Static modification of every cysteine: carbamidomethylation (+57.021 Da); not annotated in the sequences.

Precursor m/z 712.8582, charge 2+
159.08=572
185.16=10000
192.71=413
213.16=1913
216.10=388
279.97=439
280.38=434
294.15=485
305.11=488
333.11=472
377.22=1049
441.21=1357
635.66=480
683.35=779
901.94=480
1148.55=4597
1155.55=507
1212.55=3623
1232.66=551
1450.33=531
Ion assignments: 185.16 is a(2) | 1148.55 is y(10)-CH4SO | 1212.55 is y(10) | 213.16 is b(2) | 441.21 is y(3) | 377.22 is y(3)-CH4SO | 683.35 is y(5) | 1155.55 is y(9) | 294.15 is y(2) | 216.10 is internal SQ
Possible peptides:
#1 VIGSQEQLEFM[Oxidation]K	90%
Mods: oxidation on M11
Chemical formula: C62H101N15O21S
Calculated monoisotopic mass: 1423.7017 Da
Share of listed intensity explained: 84%
Backbone bonds with an ion: 5 of 11
Protein match: Acetyl-CoA carboxylase (pod-2, H2L0M0)
Residues: 1363-1374
Protein's organism: Caenorhabditis elegans
Neutral mass: 1423.702 Da

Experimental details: The analysed material came from Caenorhabditis elegans. Whole-worm lysate pulldown with biotinylated modified RNA baits; TCEP reduction, iodoacetamide alkylation, Lys-C/trypsin digestion, C18 desalting; nano RP-LC (50 cm EASY-Spray C18, 4 h gradient) on Q Exactive, DDA top-15 HCD; MaxQuant, iBAQ. Experimental condition: material: whole worm lysate, RNA bait pulldown; time: gravid adult; medium: NGM plates with E. coli HB101. The digesting enzyme was trypsin. The instrument in this experiment was Q Exactive. Charge deconvolution was applied to those fragments whose charge was readable.